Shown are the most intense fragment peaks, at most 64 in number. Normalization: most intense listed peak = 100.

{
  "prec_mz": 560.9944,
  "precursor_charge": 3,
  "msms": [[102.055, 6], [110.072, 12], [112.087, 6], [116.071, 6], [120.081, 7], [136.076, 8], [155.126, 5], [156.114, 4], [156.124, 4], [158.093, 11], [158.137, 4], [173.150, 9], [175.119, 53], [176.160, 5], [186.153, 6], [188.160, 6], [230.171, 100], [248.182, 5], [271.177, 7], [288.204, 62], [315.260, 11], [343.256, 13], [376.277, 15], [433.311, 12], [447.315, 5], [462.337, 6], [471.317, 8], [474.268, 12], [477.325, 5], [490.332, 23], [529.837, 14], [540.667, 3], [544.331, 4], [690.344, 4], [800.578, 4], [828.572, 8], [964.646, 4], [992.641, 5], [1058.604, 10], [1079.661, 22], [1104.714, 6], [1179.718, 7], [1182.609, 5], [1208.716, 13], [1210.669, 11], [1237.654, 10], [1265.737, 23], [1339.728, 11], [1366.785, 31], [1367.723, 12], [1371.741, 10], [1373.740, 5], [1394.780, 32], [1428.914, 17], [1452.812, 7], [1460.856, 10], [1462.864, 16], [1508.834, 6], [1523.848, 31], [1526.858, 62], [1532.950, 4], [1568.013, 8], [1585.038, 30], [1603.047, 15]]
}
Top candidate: (tmt)-IQK(tmt)YSEGEIR (secure)
PTMs: a TMT 6/10/11-plex tag on the N-terminus and a TMT 6/10/11-plex tag on K3
Formula: C69[13C]8H127N17[15N]2O22
Mass error: +0.1 ppm
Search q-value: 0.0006
Protein's organism: Homo sapiens
Observed mass: 1679.961 Da
Stretches of unproven order: S5-E6, G7-E8
Ion assignments:
y1 +R	175.119
y2 +I	288.204
y4 +GE	474.268
y6 +SE	690.344
y8 +K(tmt)Y	1210.669
b1 +(tmt)-I	343.256
b2 +Q	471.317
b3 +K(tmt)	828.572
y1-17	158.093
y2-17	271.177
a1	315.260
a3	800.578
imm E	102.055
imm R-17	112.087
imm Y	136.076
tag ion	230.171

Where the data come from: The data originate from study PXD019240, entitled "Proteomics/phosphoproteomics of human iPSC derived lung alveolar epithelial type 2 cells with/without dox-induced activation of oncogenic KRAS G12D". The analysed material came from Homo sapiens. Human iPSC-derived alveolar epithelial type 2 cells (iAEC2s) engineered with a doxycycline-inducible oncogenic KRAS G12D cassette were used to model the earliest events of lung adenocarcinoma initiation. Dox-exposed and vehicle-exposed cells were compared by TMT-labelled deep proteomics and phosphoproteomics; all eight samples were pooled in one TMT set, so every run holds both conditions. Recorded for this sample: strain: iPSC line with NKX2-1 GFP and SFTPC tdTomato reporters; material: iPSC-derived alveolar epithelial type 2 cells; genotype: doxycycline-inducible KRAS G12D in AAVS1; extract: whole proteome; tmt mix: doxycycline vs vehicle. The proteins had been digested by trypsin. Source instrument: Q Exactive HF-X. Peaks come from MaxQuant's processed lists, in which most multiply charged fragments are given as 1+.